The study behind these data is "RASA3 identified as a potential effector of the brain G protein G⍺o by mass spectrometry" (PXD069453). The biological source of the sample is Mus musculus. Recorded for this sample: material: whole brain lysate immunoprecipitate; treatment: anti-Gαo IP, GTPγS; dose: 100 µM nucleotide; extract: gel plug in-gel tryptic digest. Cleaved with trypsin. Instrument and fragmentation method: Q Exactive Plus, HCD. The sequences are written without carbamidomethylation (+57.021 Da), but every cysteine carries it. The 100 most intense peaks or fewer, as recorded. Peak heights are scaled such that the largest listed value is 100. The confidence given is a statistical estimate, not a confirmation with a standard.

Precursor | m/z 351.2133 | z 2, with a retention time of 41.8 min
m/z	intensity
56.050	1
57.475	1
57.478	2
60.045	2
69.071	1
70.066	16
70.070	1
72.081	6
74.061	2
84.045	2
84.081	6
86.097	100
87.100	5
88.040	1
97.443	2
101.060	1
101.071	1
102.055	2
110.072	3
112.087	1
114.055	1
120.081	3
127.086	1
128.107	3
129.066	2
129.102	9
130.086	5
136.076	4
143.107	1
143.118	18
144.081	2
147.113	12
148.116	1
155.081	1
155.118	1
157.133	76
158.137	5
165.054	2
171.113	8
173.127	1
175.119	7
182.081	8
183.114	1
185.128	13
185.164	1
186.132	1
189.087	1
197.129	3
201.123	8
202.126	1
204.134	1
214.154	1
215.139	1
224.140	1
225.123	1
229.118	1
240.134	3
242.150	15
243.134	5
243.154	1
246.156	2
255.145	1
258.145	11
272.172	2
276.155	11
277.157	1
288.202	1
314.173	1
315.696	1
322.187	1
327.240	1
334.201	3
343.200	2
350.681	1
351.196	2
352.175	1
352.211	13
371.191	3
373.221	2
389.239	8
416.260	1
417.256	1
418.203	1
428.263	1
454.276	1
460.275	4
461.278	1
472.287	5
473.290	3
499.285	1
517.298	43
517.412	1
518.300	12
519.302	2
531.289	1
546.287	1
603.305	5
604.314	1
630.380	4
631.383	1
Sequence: ALGALEK
Confidence in the match: 0.99
Elemental formula: C31H56N8O10
Monoisotopic mass: 700.4119 Da
Mass error: +0.2 ppm
Intensity explained: 74%
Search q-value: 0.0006
From protein: Leucine-rich repeat flightless-interacting protein 2 (Lrrfip2, A0A668KLE1)
Protein positions: 487-493
Taxon: Mus musculus
Precursor neutral mass: 700.412 Da
Order not shown by the fragments: none
Annotated peaks: immonium E-H2O = 84.045; immonium K-NH3 = 84.081; immonium L/I = 86.097; immonium L/I isotope = 87.100; GA-CO internal = 101.071; immonium E = 102.055; GA internal = 129.066; y1-H2O = 129.102; y1-NH3 = 130.086; LG-CO internal = 143.118; y1 = 147.113; y1 isotope = 148.116; a2 = 157.133; a2 isotope = 158.137; LG internal = 171.113; b2 = 185.128; b2 isotope = 186.132; a3 = 214.154; LE-CO internal = 215.139; b3-H2O = 224.140; LE-H2O internal = 225.123; b3 = 242.150; LE internal = 243.134; b3 isotope = 243.154; y2-H2O = 258.145; y2 = 276.155; y2 isotope = 277.157; ALE internal = 314.173; y6++ = 315.696; GALE internal = 371.191; y3 = 389.239; y4 = 460.275; y4 isotope = 461.278; y5-H2O = 499.285; y5 = 517.298; y5 isotope = 518.300; y5 2nd isotope = 519.302; y6 = 630.380; y6 isotope = 631.383